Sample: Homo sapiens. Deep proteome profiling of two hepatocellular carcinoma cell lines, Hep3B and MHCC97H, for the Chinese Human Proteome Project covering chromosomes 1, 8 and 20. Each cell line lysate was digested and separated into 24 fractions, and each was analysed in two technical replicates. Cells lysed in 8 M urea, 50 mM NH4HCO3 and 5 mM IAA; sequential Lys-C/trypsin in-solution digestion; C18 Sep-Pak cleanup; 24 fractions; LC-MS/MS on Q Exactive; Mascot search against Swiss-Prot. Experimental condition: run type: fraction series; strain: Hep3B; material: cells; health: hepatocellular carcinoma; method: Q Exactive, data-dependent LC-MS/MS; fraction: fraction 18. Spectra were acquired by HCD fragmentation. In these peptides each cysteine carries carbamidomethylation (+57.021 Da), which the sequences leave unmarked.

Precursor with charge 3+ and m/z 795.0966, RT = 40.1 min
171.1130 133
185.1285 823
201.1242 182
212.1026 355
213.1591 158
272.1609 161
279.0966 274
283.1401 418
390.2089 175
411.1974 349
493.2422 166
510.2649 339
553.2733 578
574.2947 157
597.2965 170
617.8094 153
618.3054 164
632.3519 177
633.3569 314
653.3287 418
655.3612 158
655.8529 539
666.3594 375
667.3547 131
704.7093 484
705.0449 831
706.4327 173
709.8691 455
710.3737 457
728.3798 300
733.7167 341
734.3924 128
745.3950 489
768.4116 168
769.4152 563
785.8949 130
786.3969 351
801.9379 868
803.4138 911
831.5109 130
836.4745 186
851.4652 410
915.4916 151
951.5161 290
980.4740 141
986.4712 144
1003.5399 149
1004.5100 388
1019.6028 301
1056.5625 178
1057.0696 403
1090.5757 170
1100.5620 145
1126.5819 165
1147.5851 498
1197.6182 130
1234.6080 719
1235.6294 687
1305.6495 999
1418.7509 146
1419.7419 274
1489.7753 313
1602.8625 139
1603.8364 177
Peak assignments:
390.2089 y3 +NTR
553.2733 y4 +Y
666.3594 y5 +L
803.4138 y6 +H
1003.5399 y8 +SI
1090.5757 y9 +S
1147.5851 y10 +G
574.2947 y10 2+
1234.6080 y11 +S
617.8094 y11 2+
1305.6495 y12 +A
653.3287 y12 2+
1418.7509 y13 +L
709.8691 y13 2+
1489.7753 y14 +A
745.3950 y14 2+
1602.8625 y15 +L
801.9379 y15 2+
851.4652 y16 2+ +V
915.4916 y17 2+ +Q
1056.5625 y20 2+ +PNA
704.7093 y20 3+
733.7167 y21 3+ +S
185.1285 b2 +AL
272.1609 b3 +S
786.3969 y6-NH3
201.1242 internal-LS
212.1026 internal-PN
213.1591 internal-VL
283.1401 internal-PNA
411.1974 internal-PNAQ
510.2649 internal-PNAQV
618.3054 y11 2+ M+1
705.0449 y20 3+ M+1
710.3737 y13 2+ M+1
1057.0696 y20 2+ M+1
Suggested sequence: ALSPNAQVLALASGSSIHLYNTR
Confidence: near certain, 99%
Close rivals: none close
Modified residues: none
Elemental formula: C104H171N31O33
Monoisotopic mass: 2382.2656 Da
Error: +1.0 ppm
Share of listed intensity explained: 68%
Protein match: Transducin beta-like protein 2 (TBL2, Q9Y4P3)
Location: 338-360